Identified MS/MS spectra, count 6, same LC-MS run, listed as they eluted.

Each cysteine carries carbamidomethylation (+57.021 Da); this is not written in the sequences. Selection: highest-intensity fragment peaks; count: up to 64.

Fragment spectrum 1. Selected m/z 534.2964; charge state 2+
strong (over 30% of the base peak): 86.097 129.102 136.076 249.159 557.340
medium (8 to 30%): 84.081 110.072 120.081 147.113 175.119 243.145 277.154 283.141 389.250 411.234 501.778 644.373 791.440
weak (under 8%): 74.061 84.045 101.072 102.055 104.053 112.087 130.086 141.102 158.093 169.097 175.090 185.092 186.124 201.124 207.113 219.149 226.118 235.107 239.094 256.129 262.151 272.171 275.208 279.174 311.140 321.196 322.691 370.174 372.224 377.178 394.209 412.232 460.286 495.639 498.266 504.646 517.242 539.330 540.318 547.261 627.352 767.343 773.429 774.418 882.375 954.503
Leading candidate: IYFSPANKK (very strong)
Chemical formula: C51H78N12O13
Precursor mass error: -2.7 ppm
Identified fragments: 147.113 is y1 | 275.208 is y2 | 389.250 is y3 | 460.286 is y4 | 557.340 is y5 | 279.174 is y5++ | 644.373 is y6 | 322.691 is y6++ | 791.440 is y7 | 954.503 is y8 | 277.154 is b2 | 129.102 is y1-H2O | 130.086 is y1-NH3 | 372.224 is y3-NH3 | 540.318 is y5-NH3 | 773.429 is y7-H2O | 774.418 is y7-NH3 | 249.159 is a2 | 141.102 is internal-PA-CO | 169.097 is internal-PA | 185.092 is internal-SP | 207.113 is internal-FS-CO | 235.107 is internal-FS | 243.145 is internal-NK | 256.129 is internal-SPA | 283.141 is internal-PAN | 311.140 is internal-YF | 370.174 is internal-SPAN | 411.234 is internal-PANK | 84.081 is imm(K-NH3) | 86.097 is imm(L/I) | 120.081 is imm(F) | 136.076 is imm(Y)

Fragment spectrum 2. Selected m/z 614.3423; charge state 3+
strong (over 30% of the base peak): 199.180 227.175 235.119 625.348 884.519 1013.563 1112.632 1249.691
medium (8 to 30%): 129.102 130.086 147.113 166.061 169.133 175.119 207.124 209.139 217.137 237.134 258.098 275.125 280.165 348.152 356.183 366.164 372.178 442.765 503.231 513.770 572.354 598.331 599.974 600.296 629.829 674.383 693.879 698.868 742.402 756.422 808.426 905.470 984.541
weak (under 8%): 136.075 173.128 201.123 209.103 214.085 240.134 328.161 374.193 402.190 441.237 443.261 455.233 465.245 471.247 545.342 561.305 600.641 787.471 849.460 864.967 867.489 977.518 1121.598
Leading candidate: ILMPHHVEPLERLEK (very strong)
Chemical formula: C83H137N23O22S
Precursor mass error: +1.2 ppm
Identified fragments: 147.113 is y1 | 545.342 is y4 | 674.383 is y5 | 787.471 is y6 | 884.519 is y7 | 442.765 is y7++ | 1013.563 is y8 | 1112.632 is y9 | 1249.691 is y10 | 625.348 is y10++ | 693.879 is y11++ | 742.402 is y12++ | 227.175 is b2 | 129.102 is y1-H2O | 130.086 is y1-NH3 | 867.489 is y7-NH3 | 199.180 is a2 | 207.124 is internal-PH-CO | 209.139 is internal-HV-CO | 235.119 is internal-PH | 237.134 is internal-HV | 275.125 is internal-HH | 372.178 is internal-PHH | 374.193 is internal-HHV | 471.247 is internal-PHHV

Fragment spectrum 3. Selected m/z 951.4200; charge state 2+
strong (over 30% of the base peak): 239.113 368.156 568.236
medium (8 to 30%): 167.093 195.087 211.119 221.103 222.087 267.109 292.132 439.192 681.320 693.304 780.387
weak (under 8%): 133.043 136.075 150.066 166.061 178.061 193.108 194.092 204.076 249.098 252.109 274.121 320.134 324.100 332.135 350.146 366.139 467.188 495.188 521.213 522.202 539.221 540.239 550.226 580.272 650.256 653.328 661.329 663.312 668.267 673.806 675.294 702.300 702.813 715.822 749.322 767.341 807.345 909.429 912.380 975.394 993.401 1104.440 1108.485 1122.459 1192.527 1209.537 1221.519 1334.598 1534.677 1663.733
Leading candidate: THEAEIVEGENHTYCI (very strong)
Chemical formula: C80H120N22O30S
Precursor mass error: -0.4 ppm
Identified fragments: 292.132 is y2 | 693.304 is y5 | 807.345 is y6 | 993.401 is y8 | 1122.459 is y9 | 1221.519 is y10 | 1334.598 is y11 | 1534.677 is y13 | 1663.733 is y14 | 239.113 is b2 | 368.156 is b3 | 439.192 is b4 | 568.236 is b5 | 681.320 is b6 | 780.387 is b7 | 909.429 is b8 | 1209.537 is b11 | 673.806 is b12++ | 274.121 is y2-H2O | 675.294 is y5-H2O | 975.394 is y8-H2O | 1104.440 is y9-H2O | 221.103 is b2-H2O | 350.146 is b3-H2O | 550.226 is b5-H2O | 663.312 is b6-H2O | 211.119 is a2 | 540.239 is a5 | 653.328 is a6 | 249.098 is internal-HE-H2O | 252.109 is internal-NH | 267.109 is internal-HE | 324.100 is internal-YC | 467.188 is internal-HEAE | 133.043 is imm(C(cam)) | 136.075 is imm(Y)

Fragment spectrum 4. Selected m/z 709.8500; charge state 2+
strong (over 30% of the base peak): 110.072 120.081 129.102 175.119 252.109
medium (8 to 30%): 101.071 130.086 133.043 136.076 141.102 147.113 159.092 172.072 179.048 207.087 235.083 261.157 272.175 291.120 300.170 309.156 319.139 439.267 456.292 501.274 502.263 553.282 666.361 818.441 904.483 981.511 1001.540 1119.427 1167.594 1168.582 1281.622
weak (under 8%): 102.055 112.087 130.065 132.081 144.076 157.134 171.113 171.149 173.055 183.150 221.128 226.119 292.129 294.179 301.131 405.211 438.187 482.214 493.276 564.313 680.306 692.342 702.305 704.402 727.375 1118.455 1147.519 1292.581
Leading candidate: HNWYNFTPLAR (very strong)
Chemical formula: C67H91N19O16
Precursor mass error: -2.6 ppm
Identified fragments: 175.119 is y1 | 456.292 is y4 | 704.402 is y6 | 818.441 is y7 | 981.511 is y8 | 1167.594 is y9 | 1281.622 is y10 | 252.109 is b2 | 438.187 is b3 | 482.214 is b7++ | 439.267 is y4-NH3 | 235.083 is b2-NH3 | 301.131 is internal-NW | 110.072 is imm(H) | 112.087 is imm(R-NH3) | 120.081 is imm(F) | 136.076 is imm(Y) | 159.092 is imm(W)

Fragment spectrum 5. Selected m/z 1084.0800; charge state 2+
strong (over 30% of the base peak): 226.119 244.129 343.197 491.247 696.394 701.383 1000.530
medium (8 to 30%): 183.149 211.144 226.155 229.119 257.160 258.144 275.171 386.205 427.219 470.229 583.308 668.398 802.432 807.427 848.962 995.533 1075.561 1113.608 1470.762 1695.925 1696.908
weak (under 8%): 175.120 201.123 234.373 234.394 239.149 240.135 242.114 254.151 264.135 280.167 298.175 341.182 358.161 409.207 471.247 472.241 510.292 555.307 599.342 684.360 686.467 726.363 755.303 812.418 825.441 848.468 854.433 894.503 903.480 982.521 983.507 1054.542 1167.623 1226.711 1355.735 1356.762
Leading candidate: [Carbamyl]-SIVEPKDEILPTTPISEQK (very strong)
Chemical formula: C95H159N23O34
Precursor mass error: +1.6 ppm
Identified fragments: 275.171 is y2 | 491.247 is y4 | 701.383 is y6 | 802.432 is y7 | 903.480 is y8 | 1000.530 is y9 | 1113.608 is y10 | 1226.711 is y11 | 1355.735 is y12 | 1470.762 is y13 | 1695.925 is y15 | 848.468 is y15++ | 244.129 is b2 | 343.197 is b3 | 472.241 is b4 | 812.418 is b7 | 1054.542 is b9 | 1167.623 is b10 | 257.160 is y2-H2O | 258.144 is y2-NH3 | 386.205 is y3-H2O | 684.360 is y6-NH3 | 982.521 is y9-H2O | 983.507 is y9-NH3 | 226.119 is b2-H2O | 1075.561 is p-NH3++ | 183.149 is internal-LP-CO | 201.123 is internal-IS | 211.144 is internal-LP | 226.155 is internal-PK | 229.119 is internal-VE | 280.167 is internal-PIS-H2O | 298.175 is internal-PIS | 341.182 is internal-PKD | 358.161 is internal-DEI | 427.219 is internal-PISE | 470.229 is internal-EPKD | 471.247 is internal-DEIL | 510.292 is internal-PTTPI | 583.308 is internal-PKDEI | 696.394 is internal-PKDEIL

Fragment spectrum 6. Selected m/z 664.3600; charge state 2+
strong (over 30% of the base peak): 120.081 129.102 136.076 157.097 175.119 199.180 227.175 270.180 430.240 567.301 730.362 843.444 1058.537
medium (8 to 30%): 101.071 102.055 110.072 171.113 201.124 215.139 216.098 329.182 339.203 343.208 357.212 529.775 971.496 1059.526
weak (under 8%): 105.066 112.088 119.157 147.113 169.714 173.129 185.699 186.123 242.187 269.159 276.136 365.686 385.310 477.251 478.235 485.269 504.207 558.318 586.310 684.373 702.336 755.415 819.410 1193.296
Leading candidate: [Carbamyl]-LLSQLYHSPAR (very strong)
Chemical formula: C59H94N18O17
Precursor mass error: +0.8 ppm
Identified fragments: 175.119 is y1 | 343.208 is y3 | 430.240 is y4 | 567.301 is y5 | 730.362 is y6 | 365.686 is y6++ | 843.444 is y7 | 971.496 is y8 | 1058.537 is y9 | 529.775 is y9++ | 586.310 is y10++ | 157.097 is b1 | 270.180 is b2 | 357.212 is b3 | 485.269 is b4 | 477.251 is y8-H2O++ | 339.203 is b3-H2O | 129.102 is a1 | 242.187 is a2 | 173.129 is internal-LS-CO | 201.124 is internal-LS | 216.098 is internal-SQ | 329.182 is internal-LSQ | 101.071 is imm(Q) | 110.072 is imm(H) | 112.088 is imm(R-NH3) | 136.076 is imm(Y)

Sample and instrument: The material is from Homo sapiens. Precursor fragmentation: HCD.